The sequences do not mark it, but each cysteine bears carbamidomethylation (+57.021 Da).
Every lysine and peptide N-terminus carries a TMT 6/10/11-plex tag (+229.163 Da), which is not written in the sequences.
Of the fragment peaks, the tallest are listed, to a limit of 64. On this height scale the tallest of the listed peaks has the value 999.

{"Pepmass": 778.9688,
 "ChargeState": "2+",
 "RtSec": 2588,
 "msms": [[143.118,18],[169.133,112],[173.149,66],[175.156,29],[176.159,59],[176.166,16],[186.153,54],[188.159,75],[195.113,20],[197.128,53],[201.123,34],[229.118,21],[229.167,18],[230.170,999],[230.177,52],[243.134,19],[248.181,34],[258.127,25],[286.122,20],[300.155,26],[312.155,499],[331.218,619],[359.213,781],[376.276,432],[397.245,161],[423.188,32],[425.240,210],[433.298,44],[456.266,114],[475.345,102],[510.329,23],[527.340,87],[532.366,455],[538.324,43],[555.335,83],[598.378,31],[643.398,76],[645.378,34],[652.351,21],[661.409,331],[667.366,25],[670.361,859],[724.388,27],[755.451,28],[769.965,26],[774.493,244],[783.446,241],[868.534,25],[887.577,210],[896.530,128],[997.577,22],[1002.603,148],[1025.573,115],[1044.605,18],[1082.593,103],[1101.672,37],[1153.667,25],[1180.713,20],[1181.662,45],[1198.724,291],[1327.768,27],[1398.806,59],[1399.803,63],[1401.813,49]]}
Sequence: EPVDIIEGVK (99%)
Elemental formula: C65[13C]8H123N13[15N]2O21
Error: +0.2 ppm
Matched intensity: 88%
Bonds covered: 9 of 9
Observed mass: 1555.923 Da
Order not shown by the fragments: none
Assigned peaks: PV-CO internal = 169.133, PV internal = 197.128, DI-CO internal = 201.123, DI internal = 229.118, whole tag = 230.170, IE internal = 243.134, IEG internal = 300.155, PVD internal = 312.155, a1 = 331.218, b1 = 359.213, y1 = 376.276, PVDI internal = 425.240, b2 = 456.266, y2 = 475.345, a3 = 527.340, y3 = 532.366, PVDII internal = 538.324, b3 = 555.335, y4-H2O = 643.398, b4-H2O = 652.351, y4 = 661.409, PVDIIE internal = 667.366, b4 = 670.361, a5 = 755.451, precursor-H2O^2 = 769.965, y5 = 774.493, b5 = 783.446, a6 = 868.534, y6 = 887.577, b6 = 896.530, a7 = 997.577, y7 = 1002.603, b7 = 1025.573, b8 = 1082.593, y8 = 1101.672, a9 = 1153.667, y9-H2O = 1180.713, b9 = 1181.662, y9 = 1198.724

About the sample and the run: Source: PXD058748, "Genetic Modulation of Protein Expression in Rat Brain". Origin (species): Rattus norvegicus. Conditions of this sample: material: whole brain. Proteins were digested with trypsin. The measurements used Orbitrap Fusion as the mass spectrometer and HCD for fragmentation.